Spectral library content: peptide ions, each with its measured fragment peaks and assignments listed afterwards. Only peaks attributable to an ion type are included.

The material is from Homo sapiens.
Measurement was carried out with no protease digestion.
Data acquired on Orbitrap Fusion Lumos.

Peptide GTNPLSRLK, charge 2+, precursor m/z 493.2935
-----
- 129.102 [17] <y1-H2O>
- 130.086 [2] <y1-NH3>
- 141.065 [5] <b2-H2O>
- 147.113 [3] <y1>
- 159.076 [3] <b2>
- 255.109 [4] <b3-H2O>
- 405.744 [6] <y7-NH3++>
- 503.329 [6] <y4>
- 616.414 [6] <y5>
- 713.466 [100] <y6>
- 827.508 [43] <y7>
- 985.579 [48] <precursor>
-----
Estimated probability: 0.99

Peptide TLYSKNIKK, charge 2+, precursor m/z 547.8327
-----
- 129.102 [12] <y1-H2O>
- 130.086 [1] <y1-NH3>
- 136.076 [3] <immonium Y>
- 147.113 [5] <y1>
- 187.144 [21] <a2>
- 215.139 [10] <b2>
- 275.208 [1] <y2>
- 378.202 [1] <b3>
- 431.762 [1] <y7-H2O++>
- 443.261 [1] <int. SKNI>
- 502.337 [2] <y4>
- 630.432 [3] <y5>
- 707.375 [3] <b6>
- 717.460 [11] <y6>
- 803.430 [2] <b7-NH3>
- 820.457 [2] <b7>
- 862.520 [2] <y7-H2O>
- 880.524 [59] <y7>
- 948.561 [2] <b8>
- 993.613 [6] <y8>
- 1094.662 [100] <precursor>
-----
Estimated probability: 0.99

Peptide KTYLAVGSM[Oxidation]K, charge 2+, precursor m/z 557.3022
-----
- 129.102 [18] <y1-H2O>
- 147.113 [2] <y1>
- 212.139 [1] <b2-H2O>
- 230.150 [3] <b2>
- 294.148 [1] <y2>
- 374.203 [2] <y4-CH4SO>
- 381.180 [1] <y3>
- 393.213 [1] <b3>
- 438.201 [6] <y4>
- 473.271 [1] <y5-CH4SO>
- 478.301 [1] <a4>
- 506.297 [2] <b4>
- 537.270 [5] <y5>
- 544.308 [4] <y6-CH4SO>
- 577.333 [2] <b5>
- 608.307 [10] <y6>
- 657.391 [3] <y7-CH4SO>
- 676.402 [3] <b6>
- 721.391 [8] <y7>
- 802.446 [1] <b8-H2O>
- 820.456 [10] <b8>
- 884.454 [19] <y8>
- 903.493 [3] <b9-CH4SO>
- 921.503 [13] <y9-CH4SO>
- 967.490 [4] <b9>
- 985.501 [22] <y9>
- 1113.596 [100] <precursor>
-----
Estimated probability: 0.99

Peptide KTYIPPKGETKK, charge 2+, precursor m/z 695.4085
-----
- 129.102 [4] <y1-H2O>
- 230.148 [1] <b2>
- 265.117 [1] <int. TY>
- 378.201 [1] <int. TYI>
- 442.762 [2] <y8++>
- 478.301 [5] <a4>
- 488.285 [2] <b4-H2O>
- 506.296 [11] <b4>
- 787.468 [2] <y7>
- 866.508 [2] <y8-H2O>
- 884.518 [48] <y8>
- 997.601 [3] <y9>
- 1014.562 [1] <b9>
- 1160.661 [7] <y10>
- 1243.701 [6] <b11>
- 1261.700 [7] <y11>
- 1389.806 [100] <precursor>
-----
Estimated probability: 0.99